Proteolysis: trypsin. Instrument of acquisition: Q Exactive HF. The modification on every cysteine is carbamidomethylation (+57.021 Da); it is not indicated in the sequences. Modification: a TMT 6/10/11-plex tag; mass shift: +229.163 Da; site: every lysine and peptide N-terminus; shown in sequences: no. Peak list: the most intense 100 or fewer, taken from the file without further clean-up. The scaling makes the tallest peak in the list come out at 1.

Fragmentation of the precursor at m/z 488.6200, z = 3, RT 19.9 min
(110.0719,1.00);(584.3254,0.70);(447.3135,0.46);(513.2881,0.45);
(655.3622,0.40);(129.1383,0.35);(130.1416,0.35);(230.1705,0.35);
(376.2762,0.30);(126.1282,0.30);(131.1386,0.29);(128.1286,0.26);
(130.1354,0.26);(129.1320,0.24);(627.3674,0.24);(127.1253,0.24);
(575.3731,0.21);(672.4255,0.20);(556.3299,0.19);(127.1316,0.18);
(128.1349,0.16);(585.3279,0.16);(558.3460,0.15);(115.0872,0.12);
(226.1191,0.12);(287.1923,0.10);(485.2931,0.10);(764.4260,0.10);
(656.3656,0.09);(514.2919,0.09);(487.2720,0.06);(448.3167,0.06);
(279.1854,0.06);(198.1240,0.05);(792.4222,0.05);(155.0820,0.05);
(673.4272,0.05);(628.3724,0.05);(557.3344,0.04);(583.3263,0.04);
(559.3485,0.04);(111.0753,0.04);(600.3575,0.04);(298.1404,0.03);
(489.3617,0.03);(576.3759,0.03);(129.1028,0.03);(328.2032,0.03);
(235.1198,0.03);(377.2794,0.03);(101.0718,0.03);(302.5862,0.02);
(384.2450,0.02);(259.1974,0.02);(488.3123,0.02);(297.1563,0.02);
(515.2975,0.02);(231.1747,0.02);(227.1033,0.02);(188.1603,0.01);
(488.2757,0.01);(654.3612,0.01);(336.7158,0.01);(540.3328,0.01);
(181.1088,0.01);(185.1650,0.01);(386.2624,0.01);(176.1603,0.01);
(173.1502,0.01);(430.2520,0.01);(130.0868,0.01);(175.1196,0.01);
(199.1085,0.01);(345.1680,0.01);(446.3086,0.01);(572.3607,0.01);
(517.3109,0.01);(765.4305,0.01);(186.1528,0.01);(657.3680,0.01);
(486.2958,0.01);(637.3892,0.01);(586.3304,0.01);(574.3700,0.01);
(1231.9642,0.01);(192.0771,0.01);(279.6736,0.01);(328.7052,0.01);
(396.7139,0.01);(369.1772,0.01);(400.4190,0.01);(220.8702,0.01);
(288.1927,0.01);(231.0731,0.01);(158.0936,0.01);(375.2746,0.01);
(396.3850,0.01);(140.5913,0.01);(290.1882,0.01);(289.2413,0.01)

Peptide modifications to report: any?
Negative.

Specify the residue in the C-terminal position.
K = lysine.

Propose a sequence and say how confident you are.
GPEAAHPQAK [firm]

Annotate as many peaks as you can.
101.07 (imm(Q)); 110.07 (imm(H)); 111.08 (imm(H) iso1); 126.13 (reporter ion); 127.13 (reporter ion); 127.13 (reporter ion); 128.13 (reporter ion); 128.13 (reporter ion); 129.13 (reporter ion); 129.14 (reporter ion); 130.14 (reporter ion); 130.14 (reporter ion); 131.14 (reporter ion); 198.12 (internal PQ-28); 199.11 (internal PE-28); 226.12 (internal PQ); 227.10 (internal PE); 230.17 (tag ion); 231.17 (tag ion iso1); 235.12 (internal HP); 259.20 (a1); 279.67 (y3-17^2); 287.19 (b1); 288.19 (b1 iso1); 297.16 (internal PQA); 298.14 (internal PEA); 328.20 (y4-17^2); 328.71 (y4-17^2 iso1); 336.72 (y4^2); 369.18 (internal PEAA); 376.28 (y1); 377.28 (y1 iso1); 384.25 (b2); 396.71 (b6^2); 447.31 (y2); 448.32 (y2 iso1); 485.29 (a3); 486.30 (a3 iso1); 513.29 (b3); 514.29 (b3 iso1); 515.30 (b3 iso2); 556.33 (a4); 557.33 (a4 iso1); 558.35 (y3-17); 559.35 (y3-17 iso1); 575.37 (y3); 576.38 (y3 iso1); 584.33 (b4); 585.33 (b4 iso1); 586.33 (b4 iso2); 627.37 (a5); 628.37 (a5 iso1); 655.36 (b5); 656.37 (b5 iso1); 657.37 (b5 iso2); 672.43 (y4); 673.43 (y4 iso1); 764.43 (a6); 765.43 (a6 iso1); 792.42 (b6)

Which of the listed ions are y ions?
y1, y2, y3 and y4.